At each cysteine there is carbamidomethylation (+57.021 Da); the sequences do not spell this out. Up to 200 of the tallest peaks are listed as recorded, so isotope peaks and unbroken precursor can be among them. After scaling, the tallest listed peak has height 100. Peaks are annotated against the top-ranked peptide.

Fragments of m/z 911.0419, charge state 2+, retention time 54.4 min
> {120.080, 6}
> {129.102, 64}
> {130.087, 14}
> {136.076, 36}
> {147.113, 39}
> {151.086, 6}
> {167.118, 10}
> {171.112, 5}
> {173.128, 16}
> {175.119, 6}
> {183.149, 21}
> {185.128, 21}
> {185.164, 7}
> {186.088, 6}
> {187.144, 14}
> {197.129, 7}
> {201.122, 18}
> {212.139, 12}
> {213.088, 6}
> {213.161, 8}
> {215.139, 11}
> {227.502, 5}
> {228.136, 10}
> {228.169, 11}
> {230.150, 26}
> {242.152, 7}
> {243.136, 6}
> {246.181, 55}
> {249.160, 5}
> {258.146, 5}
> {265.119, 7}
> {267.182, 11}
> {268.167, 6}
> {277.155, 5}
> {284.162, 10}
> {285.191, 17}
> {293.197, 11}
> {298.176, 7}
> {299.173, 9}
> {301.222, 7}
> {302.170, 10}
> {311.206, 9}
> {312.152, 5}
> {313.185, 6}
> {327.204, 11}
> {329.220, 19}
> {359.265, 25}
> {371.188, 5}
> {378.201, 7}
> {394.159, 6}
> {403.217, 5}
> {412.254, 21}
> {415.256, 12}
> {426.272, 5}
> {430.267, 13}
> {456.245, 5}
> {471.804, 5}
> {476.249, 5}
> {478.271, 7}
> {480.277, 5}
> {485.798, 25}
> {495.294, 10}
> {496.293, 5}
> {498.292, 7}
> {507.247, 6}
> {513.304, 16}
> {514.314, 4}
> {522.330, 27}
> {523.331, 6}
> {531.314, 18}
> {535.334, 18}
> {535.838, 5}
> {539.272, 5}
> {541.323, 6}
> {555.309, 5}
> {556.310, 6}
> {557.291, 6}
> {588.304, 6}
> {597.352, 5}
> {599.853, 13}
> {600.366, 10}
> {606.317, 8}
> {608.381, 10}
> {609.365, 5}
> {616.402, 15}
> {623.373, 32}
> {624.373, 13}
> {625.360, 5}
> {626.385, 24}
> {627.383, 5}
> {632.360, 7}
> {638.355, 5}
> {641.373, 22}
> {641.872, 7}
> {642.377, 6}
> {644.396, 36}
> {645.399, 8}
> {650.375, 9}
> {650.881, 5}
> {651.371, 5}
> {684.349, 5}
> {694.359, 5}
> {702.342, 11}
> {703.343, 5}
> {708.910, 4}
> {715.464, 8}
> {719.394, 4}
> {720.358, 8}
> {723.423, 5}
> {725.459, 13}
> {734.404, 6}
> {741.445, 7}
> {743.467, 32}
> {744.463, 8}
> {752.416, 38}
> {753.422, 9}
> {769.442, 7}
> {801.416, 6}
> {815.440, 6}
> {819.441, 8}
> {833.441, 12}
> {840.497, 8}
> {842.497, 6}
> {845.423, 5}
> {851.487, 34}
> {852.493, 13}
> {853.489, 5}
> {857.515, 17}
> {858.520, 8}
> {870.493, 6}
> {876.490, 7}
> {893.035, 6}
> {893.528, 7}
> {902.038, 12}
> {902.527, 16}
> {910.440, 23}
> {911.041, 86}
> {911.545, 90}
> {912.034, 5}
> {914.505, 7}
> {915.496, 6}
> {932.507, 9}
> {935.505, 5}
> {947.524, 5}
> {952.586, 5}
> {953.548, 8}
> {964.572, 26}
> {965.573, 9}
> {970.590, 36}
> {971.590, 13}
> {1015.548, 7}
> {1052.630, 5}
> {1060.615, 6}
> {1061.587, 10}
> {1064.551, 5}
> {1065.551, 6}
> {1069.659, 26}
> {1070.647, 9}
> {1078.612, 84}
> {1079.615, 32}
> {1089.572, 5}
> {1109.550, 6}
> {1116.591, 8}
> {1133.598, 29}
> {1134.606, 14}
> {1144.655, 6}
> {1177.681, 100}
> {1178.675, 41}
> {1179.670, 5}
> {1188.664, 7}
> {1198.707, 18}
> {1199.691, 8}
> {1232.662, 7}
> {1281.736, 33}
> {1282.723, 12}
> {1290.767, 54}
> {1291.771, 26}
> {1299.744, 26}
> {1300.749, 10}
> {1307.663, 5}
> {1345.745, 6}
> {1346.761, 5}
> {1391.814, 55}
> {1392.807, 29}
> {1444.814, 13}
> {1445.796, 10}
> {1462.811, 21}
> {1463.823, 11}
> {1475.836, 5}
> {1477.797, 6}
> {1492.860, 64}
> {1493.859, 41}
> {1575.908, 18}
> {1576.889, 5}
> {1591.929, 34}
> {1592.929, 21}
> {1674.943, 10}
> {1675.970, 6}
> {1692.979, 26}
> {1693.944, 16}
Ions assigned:
1177.681: y10
911.545: prec++ 13C
911.041: prec++
1078.612: y9
1492.860: y13
129.102: y1-H2O
1391.814: y12
246.181: y2
1290.767: y11
1493.859: y13 13C
1178.675: y10 13C
147.113: y1
752.416: y6
644.396: b6
970.590: b9
136.076: immonium Y
851.487: y7
1591.929: y14
1281.736: b12-H2O
623.373: y5
1079.615: y9 13C
743.467: b7
1392.807: y12 13C
522.330: y4
1291.771: y11 13C
964.572: y8
1069.659: b10
1299.744: b12
1692.979: y15
230.150: b2
359.265: y3
485.798: b9++
626.385: b6-H2O
641.373: b12-H2O++
412.254: b4-H2O
1462.811: b13
1592.929: y14 13C
329.220: b3
531.314: b5
1198.707: b11
535.334: b10++
1575.908: b14
201.122: internal TV
857.515: b8
902.527: prec-NH3++
513.304: b5-H2O
173.128: internal TV-CO
616.402: a6
187.144: internal TL-CO
130.087: y1-NH3
1444.814: b13-H2O
852.493: y7 13C
725.459: b7-H2O
430.267: b4
624.373: y5 13C
971.590: b9 13C
599.853: b11++
902.038: prec-H2O++
415.256: internal VTTL
212.139: b2-H2O
1282.723: b12-NH3
228.169: y2-H2O
1463.823: b13 13C
327.204: internal LVN
215.139: internal TL
1061.587: y9-NH3
228.136: internal NL
284.162: internal TVT-H2O
1300.749: b12 13C
1445.796: b13-NH3
302.170: internal TVT
753.422: y6 13C
965.573: y8 13C
311.206: b3-H2O
650.375: b12++
645.399: b6 13C
213.161: internal LV
858.520: b8 13C
744.463: b7 13C
378.201: internal TYI
185.164: internal LV-CO
301.222: a3
265.119: internal TY
641.872: b12-H2O++ 13C
197.129: internal TL-H2O
1060.615: y9-H2O
1675.970: y15-NH3
642.377: b12-H2O++ 13C2
507.247: internal ETYI
734.404: y6-H2O
523.331: y4 13C
394.159: internal ETY
627.383: b6-H2O 13C
249.160: internal YI-CO
456.245: internal NLVE
535.838: b10++ 13C
1475.836: y13-NH3
277.155: internal YI
426.272: internal VNLV
1052.630: b10-NH3
1179.670: y10 13C2
853.489: y7 13C2
952.586: b9-H2O
650.881: b12++ 13C
403.217: internal TVTT
Candidate: KTVTTLVNLVETYIVK 99%
Elemental formula: C84H145N19O25
Mass error: +1.8 ppm
Share of listed intensity explained: 75%
Bonds covered: 15 of 15
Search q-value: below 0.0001
Source protein: BPI fold containing family A, member 2C (BSP30C, Q0PH99)
Species: Bos taurus
Neutral mass: 1820.069 Da

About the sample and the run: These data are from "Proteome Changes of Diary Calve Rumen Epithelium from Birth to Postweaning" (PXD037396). The specimen is from Bos taurus. Enzymatic digestion was performed using trypsin. MS/MS on Q Exactive HF, fragmentation by HCD.